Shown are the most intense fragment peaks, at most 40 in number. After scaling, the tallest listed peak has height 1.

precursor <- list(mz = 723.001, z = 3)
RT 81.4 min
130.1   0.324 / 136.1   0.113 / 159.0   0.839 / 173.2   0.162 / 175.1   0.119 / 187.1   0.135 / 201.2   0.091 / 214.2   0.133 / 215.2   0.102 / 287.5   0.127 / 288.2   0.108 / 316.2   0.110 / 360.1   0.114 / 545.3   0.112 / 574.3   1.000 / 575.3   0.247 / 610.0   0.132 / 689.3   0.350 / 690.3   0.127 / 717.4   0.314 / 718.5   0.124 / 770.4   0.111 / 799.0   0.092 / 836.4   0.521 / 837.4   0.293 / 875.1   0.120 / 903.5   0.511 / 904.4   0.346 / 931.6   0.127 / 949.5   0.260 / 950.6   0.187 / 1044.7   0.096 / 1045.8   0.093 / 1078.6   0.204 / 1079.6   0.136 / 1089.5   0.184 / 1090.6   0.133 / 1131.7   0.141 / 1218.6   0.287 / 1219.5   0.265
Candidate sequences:
* RTSEDQWWELFDPNTSR 0.99
Calculated monoisotopic mass: 2165.9766 Da; Matched intensity: 71%; Cleavages seen: 8 of 16; Neutral mass: 2165.981 Da
Explained peaks: 175.1 = y1 | 574.3 = y5 | 689.3 = y6 | 836.4 = y7 | 949.5 = y8 | 1078.6 = y9 | 173.2 = b3²⁺ | 903.5 = b7 | 1089.5 = b8 | 545.3 = b8²⁺ | 1218.6 = b9 | 610.0 = b9²⁺ | 159.0 = imm W | 575.3 = y5 13C | 690.3 = y6 13C | 837.4 = y7 13C | 904.4 = b7 13C | 950.6 = y8 13C | 1079.6 = y9 13C | 1090.6 = b8 13C | 1219.5 = b9 13C

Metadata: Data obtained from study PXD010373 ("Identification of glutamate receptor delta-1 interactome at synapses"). Sample: Mus musculus. Sample details: strain: Swiss; material: brain synaptic membrane fraction; time: postnatal day 15; extract: immunoprecipitation, on-bead tryptic digest. Cleavage enzyme: trypsin. Acquisition details: instrument Orbitrap Fusion Lumos, fragmentation HCD. Expect fragment mass errors of up to 0.5 m/z.